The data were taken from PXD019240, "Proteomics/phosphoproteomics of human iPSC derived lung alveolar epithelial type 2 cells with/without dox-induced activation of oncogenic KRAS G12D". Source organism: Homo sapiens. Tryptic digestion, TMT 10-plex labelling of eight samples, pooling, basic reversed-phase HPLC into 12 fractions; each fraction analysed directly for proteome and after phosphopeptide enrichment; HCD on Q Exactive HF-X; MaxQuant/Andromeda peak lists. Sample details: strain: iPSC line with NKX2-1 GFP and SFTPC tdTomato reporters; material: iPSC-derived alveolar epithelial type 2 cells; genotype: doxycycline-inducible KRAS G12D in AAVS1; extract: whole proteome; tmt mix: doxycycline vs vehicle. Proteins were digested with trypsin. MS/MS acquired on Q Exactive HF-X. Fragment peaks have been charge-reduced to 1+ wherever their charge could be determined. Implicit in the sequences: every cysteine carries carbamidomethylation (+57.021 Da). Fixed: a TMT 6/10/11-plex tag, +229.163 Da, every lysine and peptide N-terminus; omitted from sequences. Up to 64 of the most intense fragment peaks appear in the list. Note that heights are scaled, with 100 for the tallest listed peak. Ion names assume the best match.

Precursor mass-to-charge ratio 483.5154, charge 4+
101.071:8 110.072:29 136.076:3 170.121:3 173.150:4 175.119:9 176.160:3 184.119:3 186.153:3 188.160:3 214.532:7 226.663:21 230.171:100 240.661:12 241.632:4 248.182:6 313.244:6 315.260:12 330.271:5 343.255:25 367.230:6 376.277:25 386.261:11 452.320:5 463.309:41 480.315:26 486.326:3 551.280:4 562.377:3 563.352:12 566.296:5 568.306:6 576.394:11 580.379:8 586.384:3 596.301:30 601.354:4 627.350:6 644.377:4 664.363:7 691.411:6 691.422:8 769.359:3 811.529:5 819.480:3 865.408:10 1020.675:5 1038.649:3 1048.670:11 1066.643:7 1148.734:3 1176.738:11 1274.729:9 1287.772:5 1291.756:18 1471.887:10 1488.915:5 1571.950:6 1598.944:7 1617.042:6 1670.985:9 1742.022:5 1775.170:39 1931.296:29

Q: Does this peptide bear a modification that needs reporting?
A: None to report.

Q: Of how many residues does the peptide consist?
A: The peptide has 12 residues.

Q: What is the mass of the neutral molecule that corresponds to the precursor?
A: Using (m/z − 1.00728) × 4, the mass is 1930.032 Da.

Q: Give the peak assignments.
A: y1 at 175.119, y4 at 566.296, y7 at 865.408, b1 at 367.230, b1++ at 184.119, b2++ at 241.632, b3 at 596.301, b5 at 1066.643, a3 at 568.306, a5 at 1038.649, immonium H at 110.072, immonium Y at 136.076, tag ion at 230.171

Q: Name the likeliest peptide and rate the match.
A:
1. HDNIKPSDEVYR (prob. 99%)

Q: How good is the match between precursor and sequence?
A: Compared with the calculated m/z (483.5151), the error amounts to +0.6 ppm.

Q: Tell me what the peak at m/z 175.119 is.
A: m/z 175.119 is identified as y1, representing the last residue (R), charge 1+.

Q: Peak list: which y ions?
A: y1, y4 and y7.

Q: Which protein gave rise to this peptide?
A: Pre-mRNA-processing factor 39 (PRPF39, Q86UA1), residues 142 to 153.